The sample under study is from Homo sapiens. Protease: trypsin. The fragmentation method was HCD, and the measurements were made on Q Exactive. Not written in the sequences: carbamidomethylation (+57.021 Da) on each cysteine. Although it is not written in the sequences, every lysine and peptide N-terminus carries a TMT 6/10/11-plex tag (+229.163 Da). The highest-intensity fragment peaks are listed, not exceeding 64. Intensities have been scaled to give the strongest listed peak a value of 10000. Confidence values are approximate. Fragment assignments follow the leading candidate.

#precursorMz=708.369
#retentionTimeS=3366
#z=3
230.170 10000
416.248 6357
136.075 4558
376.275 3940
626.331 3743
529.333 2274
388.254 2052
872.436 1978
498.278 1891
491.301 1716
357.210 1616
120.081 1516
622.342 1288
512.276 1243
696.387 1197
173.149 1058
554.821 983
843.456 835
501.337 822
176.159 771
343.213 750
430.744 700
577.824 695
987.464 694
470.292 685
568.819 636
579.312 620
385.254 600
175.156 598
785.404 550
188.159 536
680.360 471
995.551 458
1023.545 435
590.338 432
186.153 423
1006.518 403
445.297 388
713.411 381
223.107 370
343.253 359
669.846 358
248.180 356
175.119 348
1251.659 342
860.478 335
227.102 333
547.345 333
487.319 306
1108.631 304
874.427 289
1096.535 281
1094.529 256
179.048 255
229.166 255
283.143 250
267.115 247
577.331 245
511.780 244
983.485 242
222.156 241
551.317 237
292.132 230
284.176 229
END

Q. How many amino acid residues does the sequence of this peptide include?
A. 13 residues in total.

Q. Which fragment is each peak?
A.
120.081	immonium F
136.075	immonium Y
227.102	internal-PE
230.170	intact tag
284.176	b3-NH3^2+
357.210	b4^2+
376.275	y1
430.744	b5^2+
470.292	b2-NH3
487.319	b2
491.301	y2
512.276	b6^2+
568.819	b7^2+
622.342	y3
626.331	b8^2+
669.846	b9^2+
696.387	b4-NH3
713.411	b4
785.404	y4
843.456	b5-NH3
860.478	b5
872.436	y5
987.464	y6
995.551	a6
1006.518	b6-NH3
1023.545	b6
1251.659	b8

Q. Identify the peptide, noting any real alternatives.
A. TRPEFYLN(+0.98)SYMN(+0.98)K
Assignment confidence: near certain
Competing matches: -

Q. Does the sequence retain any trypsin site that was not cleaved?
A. No missed cleavages.

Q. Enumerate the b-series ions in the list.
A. b2, b4, b5, b6, b7, b8 and b9.